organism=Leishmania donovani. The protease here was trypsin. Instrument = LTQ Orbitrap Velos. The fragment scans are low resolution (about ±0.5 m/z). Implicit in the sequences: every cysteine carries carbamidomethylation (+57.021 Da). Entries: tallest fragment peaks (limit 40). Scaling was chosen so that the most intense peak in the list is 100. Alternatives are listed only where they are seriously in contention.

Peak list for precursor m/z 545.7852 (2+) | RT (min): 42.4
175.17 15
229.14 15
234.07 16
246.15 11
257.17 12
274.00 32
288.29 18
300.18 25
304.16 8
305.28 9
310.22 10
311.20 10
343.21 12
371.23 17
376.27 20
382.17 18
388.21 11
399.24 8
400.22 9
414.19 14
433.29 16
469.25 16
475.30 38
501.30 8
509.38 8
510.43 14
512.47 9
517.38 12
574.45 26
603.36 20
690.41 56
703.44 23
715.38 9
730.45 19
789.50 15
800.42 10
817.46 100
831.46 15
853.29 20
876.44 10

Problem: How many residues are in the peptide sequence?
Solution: It has 10 residues.

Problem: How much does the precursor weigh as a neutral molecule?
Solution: That works out to 1089.556 Da: (m/z − 1.00728) × 2.

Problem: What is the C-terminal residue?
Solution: K, lysine.

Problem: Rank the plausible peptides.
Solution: LCNEVVAASK
Chance of being right: 99%

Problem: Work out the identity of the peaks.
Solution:
  234.07 y2
  246.15 a2
  274.00 b2
  305.28 y3
  371.23 b3-NH3
  376.27 y4
  388.21 b3
  475.30 y5
  574.45 y6
  703.44 y7
  715.38 b6
  800.42 y8-NH3
  817.46 y8

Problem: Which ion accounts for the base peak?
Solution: The annotation at m/z 817.46 is y8, which stands for the last 8 residues (NEVVAASK), charge 1+.

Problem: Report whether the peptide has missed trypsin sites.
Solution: Missed cleavages: none.

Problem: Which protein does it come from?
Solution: Putative snoRNA binding domain family protein (CGC21_1290, A0A504XFE0), residues 239 to 248 (not unique: other genes encoding it, 2).

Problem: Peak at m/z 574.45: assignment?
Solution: The signal at m/z 574.45 corresponds to y6, namely the last 6 residues (VVAASK), charge 1+.